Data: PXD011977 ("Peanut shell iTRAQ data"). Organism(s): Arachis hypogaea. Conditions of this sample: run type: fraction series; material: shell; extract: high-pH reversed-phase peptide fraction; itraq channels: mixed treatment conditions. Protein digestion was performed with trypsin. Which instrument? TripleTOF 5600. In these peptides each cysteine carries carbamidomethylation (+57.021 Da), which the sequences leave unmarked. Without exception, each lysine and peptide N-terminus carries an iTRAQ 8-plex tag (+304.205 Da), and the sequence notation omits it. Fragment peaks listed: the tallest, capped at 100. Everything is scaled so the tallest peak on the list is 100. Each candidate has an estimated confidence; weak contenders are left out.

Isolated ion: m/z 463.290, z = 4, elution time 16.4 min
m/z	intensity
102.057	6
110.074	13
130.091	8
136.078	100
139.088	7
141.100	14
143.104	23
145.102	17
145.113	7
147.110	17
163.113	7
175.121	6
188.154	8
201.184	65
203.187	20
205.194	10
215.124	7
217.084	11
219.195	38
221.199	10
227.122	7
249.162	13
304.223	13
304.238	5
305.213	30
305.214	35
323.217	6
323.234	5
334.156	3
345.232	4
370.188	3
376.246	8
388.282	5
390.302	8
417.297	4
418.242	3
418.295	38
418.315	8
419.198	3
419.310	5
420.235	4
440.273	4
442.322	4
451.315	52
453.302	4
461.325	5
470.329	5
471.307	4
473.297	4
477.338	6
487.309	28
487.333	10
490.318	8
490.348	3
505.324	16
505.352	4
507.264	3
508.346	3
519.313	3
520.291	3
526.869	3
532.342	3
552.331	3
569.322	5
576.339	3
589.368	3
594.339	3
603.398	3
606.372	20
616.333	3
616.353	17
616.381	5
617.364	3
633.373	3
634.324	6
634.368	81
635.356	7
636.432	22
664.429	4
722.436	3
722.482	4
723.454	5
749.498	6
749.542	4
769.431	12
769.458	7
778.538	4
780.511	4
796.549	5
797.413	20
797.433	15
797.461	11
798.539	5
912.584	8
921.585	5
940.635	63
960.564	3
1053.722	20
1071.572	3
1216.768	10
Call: LSEYIGKK
ID confidence: 99%
Runners-up: none in contention
PTMs: only the fixed ones
Monoisotopic mass: 1849.1441 Da
Explained intensity: 43%
Bonds covered: 6 of 7
Precursor neutral mass: 1849.131 Da
What each peak is:
- 136.078: imm(Y)
- 634.368: b3
- 940.635: y3
- 451.315: y1
- 418.295: b1
- 305.213: whole tag
- 487.309: b2-H2O
- 606.372: a3
- 1053.722: y4
- 616.353: b3-H2O
- 505.324: b2
- 797.433: b4
- 769.431: a4
- 1216.768: y5
- 390.302: a1
- 477.338: a2